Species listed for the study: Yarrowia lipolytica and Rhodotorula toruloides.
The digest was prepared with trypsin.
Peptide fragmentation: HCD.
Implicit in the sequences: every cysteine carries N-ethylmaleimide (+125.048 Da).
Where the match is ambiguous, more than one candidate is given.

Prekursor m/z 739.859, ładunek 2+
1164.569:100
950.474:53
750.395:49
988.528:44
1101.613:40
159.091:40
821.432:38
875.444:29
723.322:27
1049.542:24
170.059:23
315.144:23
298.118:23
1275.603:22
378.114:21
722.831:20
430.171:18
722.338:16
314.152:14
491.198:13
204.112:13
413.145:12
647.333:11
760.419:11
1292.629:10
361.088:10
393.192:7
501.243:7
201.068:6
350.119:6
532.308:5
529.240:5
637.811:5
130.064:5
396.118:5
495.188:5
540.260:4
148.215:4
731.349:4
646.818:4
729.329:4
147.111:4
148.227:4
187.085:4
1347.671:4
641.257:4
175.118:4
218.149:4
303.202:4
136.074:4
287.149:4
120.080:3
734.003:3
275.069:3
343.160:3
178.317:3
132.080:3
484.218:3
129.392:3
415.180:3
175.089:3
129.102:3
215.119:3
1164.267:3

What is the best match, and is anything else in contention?
WQDVEAPLFSMR 0.99

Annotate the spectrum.
120.08 (immonium F), 159.09 (immonium W), 175.12 (y(1)), 287.15 (a(2)), 298.12 (b(2)-NH3), 315.14 (b(2)), 343.16 (int QDV), 393.19 (y(3)), 413.15 (b(3)-NH3), 415.18 (int DVEA), 430.17 (b(3)), 501.24 (a(4)), 529.24 (b(4)), 540.26 (y(4)), 637.81 (y(11)-H2O^2), 641.26 (b(5)-NH3), 646.82 (y(11)^2), 731.35 (prec-NH3^2), 750.40 (y(6)), 821.43 (y(7)), 950.47 (y(8)), 1049.54 (y(9)), 1164.57 (y(10)), 1275.60 (y(11)-NH3), 1292.63 (y(11))